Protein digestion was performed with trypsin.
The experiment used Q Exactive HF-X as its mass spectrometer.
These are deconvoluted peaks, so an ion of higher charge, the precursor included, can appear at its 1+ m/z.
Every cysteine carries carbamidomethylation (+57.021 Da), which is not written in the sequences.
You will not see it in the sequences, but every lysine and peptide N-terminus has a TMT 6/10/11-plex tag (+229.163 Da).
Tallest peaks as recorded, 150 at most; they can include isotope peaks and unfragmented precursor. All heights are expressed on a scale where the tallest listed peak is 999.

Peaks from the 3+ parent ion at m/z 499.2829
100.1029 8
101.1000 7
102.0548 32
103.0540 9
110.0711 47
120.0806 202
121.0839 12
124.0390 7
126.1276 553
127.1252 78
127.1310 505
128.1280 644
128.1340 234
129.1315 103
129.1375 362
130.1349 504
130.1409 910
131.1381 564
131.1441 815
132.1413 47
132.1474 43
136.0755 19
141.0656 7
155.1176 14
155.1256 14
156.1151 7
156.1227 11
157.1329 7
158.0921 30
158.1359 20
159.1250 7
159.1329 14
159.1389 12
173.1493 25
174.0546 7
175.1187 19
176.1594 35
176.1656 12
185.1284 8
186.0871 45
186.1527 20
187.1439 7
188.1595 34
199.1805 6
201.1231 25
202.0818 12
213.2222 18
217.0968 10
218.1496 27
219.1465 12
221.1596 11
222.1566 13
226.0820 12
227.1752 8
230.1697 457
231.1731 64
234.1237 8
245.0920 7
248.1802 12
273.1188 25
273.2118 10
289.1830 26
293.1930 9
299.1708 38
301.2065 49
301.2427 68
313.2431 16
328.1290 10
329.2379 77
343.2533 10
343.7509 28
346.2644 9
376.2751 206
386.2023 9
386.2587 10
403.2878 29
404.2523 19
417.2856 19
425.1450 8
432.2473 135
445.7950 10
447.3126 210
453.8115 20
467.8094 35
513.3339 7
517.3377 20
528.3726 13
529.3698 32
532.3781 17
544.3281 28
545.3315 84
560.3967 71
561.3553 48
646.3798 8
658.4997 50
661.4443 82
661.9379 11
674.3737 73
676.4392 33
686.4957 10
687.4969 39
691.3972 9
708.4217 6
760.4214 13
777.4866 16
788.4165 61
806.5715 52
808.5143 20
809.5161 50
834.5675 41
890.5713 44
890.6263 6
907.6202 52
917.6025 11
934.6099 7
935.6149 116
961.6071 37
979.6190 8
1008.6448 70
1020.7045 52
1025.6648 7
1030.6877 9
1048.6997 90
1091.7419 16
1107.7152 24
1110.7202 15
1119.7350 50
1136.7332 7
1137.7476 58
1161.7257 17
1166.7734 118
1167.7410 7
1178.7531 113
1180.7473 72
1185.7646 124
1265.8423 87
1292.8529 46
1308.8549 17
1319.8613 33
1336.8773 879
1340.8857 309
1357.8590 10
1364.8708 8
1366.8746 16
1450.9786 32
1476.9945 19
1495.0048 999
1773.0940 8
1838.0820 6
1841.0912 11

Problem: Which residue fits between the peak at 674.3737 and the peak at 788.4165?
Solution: A difference of 114.0428 is observed; it matches asparagine (N), residue mass 114.0429.

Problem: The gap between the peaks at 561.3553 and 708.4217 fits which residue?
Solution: For a gap of 147.0664, the match is phenylalanine (F), with residue mass 147.0684.

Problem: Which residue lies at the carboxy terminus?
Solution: K = lysine.

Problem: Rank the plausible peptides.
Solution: AMIENFNAK
Estimated confidence: confident, 99%
Next best: n/a

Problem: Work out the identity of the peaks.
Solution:
130.1409	tag reporter
131.1441	tag reporter
128.1280	tag reporter
131.1381	tag reporter
126.1276	tag reporter
127.1310	tag reporter
130.1349	tag reporter
230.1697	tag ion
129.1375	tag reporter
128.1340	tag reporter
447.3126	y2
376.2751	y1
120.0806	immonium F
432.2473	b2
129.1315	tag reporter
545.3315	b3
127.1252	tag reporter
674.3737	b4
231.1731	tag ion isotope
788.4165	b5
301.2065	b1
561.3553	y3
132.1413	tag reporter isotope
132.1474	tag reporter isotope
102.0548	immonium E
544.3281	y3-NH3
517.3377	a3
404.2523	a2
760.4214	a5
121.0839	immonium F isotope
273.2118	a1
691.3972	y4-NH3
646.3798	a4
708.4217	y4

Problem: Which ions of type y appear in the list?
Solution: y1, y2, y3 and y4.

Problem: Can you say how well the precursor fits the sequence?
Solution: The expected m/z is 499.2830, making the error -0.1 ppm.